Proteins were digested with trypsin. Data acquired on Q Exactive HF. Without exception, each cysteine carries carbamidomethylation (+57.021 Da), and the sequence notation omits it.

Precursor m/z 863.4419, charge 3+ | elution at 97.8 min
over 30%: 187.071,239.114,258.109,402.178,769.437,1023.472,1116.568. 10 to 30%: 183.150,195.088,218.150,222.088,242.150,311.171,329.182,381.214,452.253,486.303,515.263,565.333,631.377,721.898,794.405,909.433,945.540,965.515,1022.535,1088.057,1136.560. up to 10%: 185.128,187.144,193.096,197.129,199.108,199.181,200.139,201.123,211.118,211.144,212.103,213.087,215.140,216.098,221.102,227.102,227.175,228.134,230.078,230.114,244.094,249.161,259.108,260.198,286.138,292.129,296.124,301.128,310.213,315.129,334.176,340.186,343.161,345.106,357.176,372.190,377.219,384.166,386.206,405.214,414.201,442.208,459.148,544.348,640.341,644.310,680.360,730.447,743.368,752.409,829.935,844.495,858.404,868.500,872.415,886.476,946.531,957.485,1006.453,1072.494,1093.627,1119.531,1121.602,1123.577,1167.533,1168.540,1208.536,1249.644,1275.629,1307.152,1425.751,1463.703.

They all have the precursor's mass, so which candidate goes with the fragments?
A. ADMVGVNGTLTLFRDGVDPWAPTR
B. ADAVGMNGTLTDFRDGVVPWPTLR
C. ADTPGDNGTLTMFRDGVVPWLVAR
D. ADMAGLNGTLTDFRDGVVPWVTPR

B = ADAVGMNGTLTDFRDGVVPWPTLR. Matches (b and y ions) = 1 for A, 14 for B, 1 for C and 2 for D.

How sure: 90%
Assigned peaks: 486.303 = y4; 769.437 = y6; 868.500 = y7; 721.898 = y12 2+; 829.935 = y14 2+; 886.476 = y15 2+; 965.515 = y17 2+; 1022.535 = y18 2+; 1088.057 = y19 2+; 1116.568 = y20 2+; 187.071 = b2; 258.109 = b3; 357.176 = b4; 414.201 = b5; 752.409 = y6-NH3; 1121.602 = y10-H2O; 1425.751 = y12-NH3; 230.114 = a3; 329.182 = a4; 386.206 = a5; 228.134 = internal AVG; 286.138 = internal DAV; 343.161 = internal DAVG; 402.178 = internal VGMN